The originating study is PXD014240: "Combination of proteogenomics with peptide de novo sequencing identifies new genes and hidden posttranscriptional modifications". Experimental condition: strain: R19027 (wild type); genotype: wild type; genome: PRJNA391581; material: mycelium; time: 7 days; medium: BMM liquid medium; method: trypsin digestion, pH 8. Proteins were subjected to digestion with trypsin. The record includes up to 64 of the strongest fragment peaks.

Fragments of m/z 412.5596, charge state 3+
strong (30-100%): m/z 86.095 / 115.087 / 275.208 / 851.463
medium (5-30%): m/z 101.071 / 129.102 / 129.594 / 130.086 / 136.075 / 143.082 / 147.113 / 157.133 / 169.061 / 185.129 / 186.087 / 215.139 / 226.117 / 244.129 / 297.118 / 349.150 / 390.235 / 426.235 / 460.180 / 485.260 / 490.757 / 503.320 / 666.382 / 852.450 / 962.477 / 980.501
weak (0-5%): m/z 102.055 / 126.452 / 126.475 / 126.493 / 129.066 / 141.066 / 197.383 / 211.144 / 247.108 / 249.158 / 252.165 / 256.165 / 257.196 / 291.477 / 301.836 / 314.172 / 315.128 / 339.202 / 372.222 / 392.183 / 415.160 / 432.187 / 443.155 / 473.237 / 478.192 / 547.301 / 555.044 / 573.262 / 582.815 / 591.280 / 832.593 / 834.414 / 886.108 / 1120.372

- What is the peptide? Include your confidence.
    AAIEGQYIDKK, 0.99

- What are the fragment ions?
  86.095,imm(L/I)
115.087,a2
851.463,y7
275.208,y2
157.133,int AI-CO
143.082,b2
666.382,y5
980.501,y8
129.102,y1-H2O
390.235,y3
297.118,int EGQ-H2O
186.087,int GQ
503.320,y4
136.075,imm(Y)
147.113,y1
244.129,int DK
185.129,int AI
426.235,y7^2+
490.757,y8^2+
101.071,imm(Q)
349.150,int GQY
129.594,y2-NH3^2+
130.086,y1-NH3
102.055,imm(E)
392.183,int YID
257.196,y2-H2O
315.128,int EGQ
547.301,y9^2+
256.165,b3
582.815,y10^2+
478.192,int EGQY
372.222,y3-H2O
314.172,int AIE
252.165,y4^2+

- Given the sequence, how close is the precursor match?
  With a calculated m/z of 412.5592, the error comes to +1.0 ppm.